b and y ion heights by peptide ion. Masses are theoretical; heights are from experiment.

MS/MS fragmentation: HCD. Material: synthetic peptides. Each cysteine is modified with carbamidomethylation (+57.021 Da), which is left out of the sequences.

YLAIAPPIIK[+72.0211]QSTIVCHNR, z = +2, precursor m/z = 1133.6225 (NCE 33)
{175.12, 9} y1
{277.15, 72} b2
{289.16, 5} y2
{348.19, 100} b3
{426.22, 4} y3
{461.28, 7} b4

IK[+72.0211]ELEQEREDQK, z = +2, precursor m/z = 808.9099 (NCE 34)
{147.11, 14} y1
{275.17, 22} y2
{314.21, 56} b2
{390.20, 5} y3
{443.25, 50} b3
{519.24, 2} y4
{531.25, 2} y8²⁺
{556.33, 6} b4
{587.79, 5} y9²⁺
{652.31, 6} y10²⁺
{675.34, 17} y5
{685.38, 2} b5
{735.86, 2} b11²⁺
{752.37, 31} y11²⁺
{804.38, 10} y6
{932.44, 24} y7
{1061.49, 33} y8
{1098.58, 4} b8
{1174.57, 53} y9
{1227.62, 3} b9
{1303.61, 100} y10
{1342.65, 52} b10
{1470.71, 5} b11
{1503.73, 9} y11

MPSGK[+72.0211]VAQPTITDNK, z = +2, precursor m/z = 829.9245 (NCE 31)
{147.11, 16} y1
{229.10, 18} b2
{261.16, 50} y2
{316.13, 26} b3
{372.19, 2} b7²⁺
{373.15, 7} b4
{376.18, 16} y3
{394.71, 1} y7²⁺
{436.22, 1} b8²⁺
{458.74, 1} y8²⁺
{477.23, 59} y4
{484.75, 1} b9²⁺
{535.27, 2} b10²⁺
{573.27, 37} b5
{590.31, 12} y5
{672.34, 33} b6
{691.36, 6} y6
{743.38, 16} b7
{764.40, 16} y14²⁺
{788.41, 100} y7
{871.43, 29} b8
{916.47, 9} y8
{968.49, 1} b9
{987.51, 48} y9
{1069.53, 7} b10
{1086.58, 35} y10
{1182.62, 5} b11
{1286.70, 5} y11
{1343.72, 9} y12
{1398.69, 2} b13
{1430.75, 13} y13

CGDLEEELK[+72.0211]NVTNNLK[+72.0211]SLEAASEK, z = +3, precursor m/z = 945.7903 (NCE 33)
{147.11, 24} y1
{276.16, 10} y2
{363.19, 53} y3
{434.22, 35} y4
{505.26, 61} y5
{634.30, 38} y6
{747.39, 26} y7
{834.42, 100} y8
{945.49, 10} y16²⁺
{1034.54, 76} y9
{1147.62, 19} y10
{1261.66, 14} y11
{1375.71, 18} y12
{1476.75, 23} y13
{1689.87, 4} y15

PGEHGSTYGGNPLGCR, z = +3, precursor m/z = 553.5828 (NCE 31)
{155.08, 9} b2
{175.12, 50} y1
{239.61, 1} b5²⁺
{253.13, 9} y4²⁺
{284.12, 11} b3
{301.66, 78} y5²⁺
{333.65, 11} b7²⁺
{387.19, 4} y7²⁺
{392.17, 44} y3
{421.18, 22} b4
{443.69, 4} b9²⁺
{472.20, 11} b10²⁺
{478.20, 4} b5
{497.23, 6} y9²⁺
{505.26, 23} y4
{529.22, 5} b11²⁺
{565.24, 6} b6
{577.75, 2} b12²⁺
{602.31, 100} y5
{634.29, 3} b13²⁺
{666.28, 18} b7
{716.35, 87} y6
{773.37, 4} y7
{829.35, 21} b8
{830.39, 24} y8
{886.37, 1} b9
{943.39, 34} b10
{993.46, 1} y9
{1057.43, 21} b11
{1094.50, 1} y10

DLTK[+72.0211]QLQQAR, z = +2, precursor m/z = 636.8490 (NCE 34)
{175.12, 61} y1
{229.12, 27} b2
{246.16, 60} y2
{330.17, 100} b3
{374.21, 71} y3
{530.28, 29} b4
{658.34, 7} b5

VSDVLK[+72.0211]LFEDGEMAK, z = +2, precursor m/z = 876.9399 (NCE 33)
{147.11, 14} y1
{187.11, 22} b2
{218.15, 15} y2
{302.13, 100} b3
{349.19, 24} y3
{401.20, 20} b4
{478.23, 6} y4
{514.29, 13} b5
{535.25, 47} y5
{650.28, 31} y6
{714.40, 9} b6
{779.32, 33} y7
{926.39, 86} y8
{1039.48, 99} y9
{1239.59, 71} y10
{1352.68, 40} y11
{1451.74, 5} y12

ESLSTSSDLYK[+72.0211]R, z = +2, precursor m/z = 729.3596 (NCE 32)
{175.12, 100} y1
{217.08, 54} b2
{330.17, 19} b3
{375.24, 11} y2
{427.22, 19} y6²⁺
{521.26, 5} y8²⁺
{538.30, 27} y3
{605.28, 11} b6
{621.32, 4} y10²⁺
{651.38, 18} y4
{766.41, 13} y5
{853.44, 42} y6
{920.42, 7} b9
{940.47, 75} y7
{1041.52, 72} y8
{1083.48, 1} b10
{1128.55, 80} y9
{1241.64, 14} y10
{1328.67, 1} y11

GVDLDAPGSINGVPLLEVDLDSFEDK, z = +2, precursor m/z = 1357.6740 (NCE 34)
{147.11, 21} y1
{157.10, 16} b2
{262.14, 24} y2
{272.12, 29} b3
{500.24, 14} b5
{538.25, 12} y4
{571.27, 12} b6
{625.28, 38} y5
{740.31, 16} y6
{812.38, 7} b9
{853.39, 33} y7
{968.42, 31} y8
{1067.49, 27} y9
{1196.53, 12} y10
{1309.62, 10} y11
{1519.75, 100} y13
{1675.84, 11} y15

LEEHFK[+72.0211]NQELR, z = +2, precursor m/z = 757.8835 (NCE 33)
{175.12, 19} y1
{243.13, 16} b2
{288.20, 26} y2
{372.18, 2} b3
{417.25, 7} y3
{485.74, 1} b7²⁺
{503.77, 2} y7²⁺
{509.24, 17} b4
{545.30, 9} y4
{549.76, 1} b8²⁺
{572.30, 53} y8²⁺
{614.29, 2} b9²⁺
{636.82, 20} y9²⁺
{656.30, 13} b5
{659.35, 32} y5
{670.83, 1} b10²⁺
{701.34, 11} y10²⁺
{856.42, 9} b6
{859.46, 64} y6
{970.46, 4} b7
{1006.53, 100} y7
{1098.52, 5} b8
{1143.59, 22} y8
{1227.56, 7} b9
{1272.63, 17} y9
{1340.65, 2} b10
{1401.68, 3} y10

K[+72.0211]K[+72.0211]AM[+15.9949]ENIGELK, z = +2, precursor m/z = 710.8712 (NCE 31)
{147.11, 100} y1
{260.20, 40} y2
{389.24, 5} y3
{401.24, 85} b2
{431.70, 5} b6²⁺
{446.26, 55} y4
{472.28, 51} b3
{475.24, 2} y8²⁺
{488.24, 1} b7²⁺
{559.34, 13} y5
{619.31, 7} b4
{637.82, 2} b10²⁺
{673.39, 5} y6
{748.35, 14} b5
{802.43, 10} y7
{862.40, 14} b6
{949.47, 22} y8
{975.48, 7} b7
{1020.50, 56} y9
{1220.62, 34} y10

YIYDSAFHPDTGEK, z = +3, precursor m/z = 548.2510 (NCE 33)
{147.11, 15} y1
{167.09, 1} y3²⁺
{276.16, 3} y2
{277.15, 16} b2
{323.66, 1} y6²⁺
{333.18, 6} y3
{392.19, 10} y7²⁺
{434.22, 36} y4
{440.22, 1} b3
{465.72, 5} y8²⁺
{501.24, 5} y9²⁺
{544.75, 24} y10²⁺
{547.75, 1} b9²⁺
{549.25, 9} y5
{555.24, 1} b4
{602.27, 16} y11²⁺
{646.30, 100} y6
{683.80, 36} y12²⁺
{684.30, 26} b12²⁺
{740.34, 3} y13²⁺
{783.36, 30} y7
{930.43, 19} y8
{1001.47, 8} y9
{1088.50, 15} y10
{1203.53, 11} y11
{1366.59, 1} y12
{1367.59, 1} b12